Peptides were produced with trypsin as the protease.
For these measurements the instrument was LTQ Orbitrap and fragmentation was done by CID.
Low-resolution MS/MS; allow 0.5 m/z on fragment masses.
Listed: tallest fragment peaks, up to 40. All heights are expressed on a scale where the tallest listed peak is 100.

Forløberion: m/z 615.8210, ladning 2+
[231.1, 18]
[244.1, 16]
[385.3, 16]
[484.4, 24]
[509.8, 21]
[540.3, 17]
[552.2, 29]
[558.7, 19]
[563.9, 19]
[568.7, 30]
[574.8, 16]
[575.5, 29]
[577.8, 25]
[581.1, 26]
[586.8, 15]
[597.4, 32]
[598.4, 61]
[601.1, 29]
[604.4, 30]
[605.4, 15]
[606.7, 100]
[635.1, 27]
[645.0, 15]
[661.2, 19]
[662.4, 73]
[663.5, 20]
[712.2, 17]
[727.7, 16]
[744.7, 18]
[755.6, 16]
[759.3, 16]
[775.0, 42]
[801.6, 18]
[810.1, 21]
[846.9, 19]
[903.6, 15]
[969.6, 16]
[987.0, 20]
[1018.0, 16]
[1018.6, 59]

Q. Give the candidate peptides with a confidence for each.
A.
* VLDQLTMDAPK | near certain, 99%

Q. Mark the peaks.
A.
ion	m/z
y2+	244.1
y6+	662.4
y8+	903.6
y9+	1018.6
y9++	509.8
b7+	801.6
b9-H2O+	969.6
precursor-H2O++	606.7
y6+ 13C	663.5

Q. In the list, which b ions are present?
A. b7.

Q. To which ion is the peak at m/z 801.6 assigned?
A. The peak at m/z 801.6 belongs to b7+, i.e. the first 7 residues (VLDQLTM), charge 1+.

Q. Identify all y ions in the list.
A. y2, y6, y8 and y9.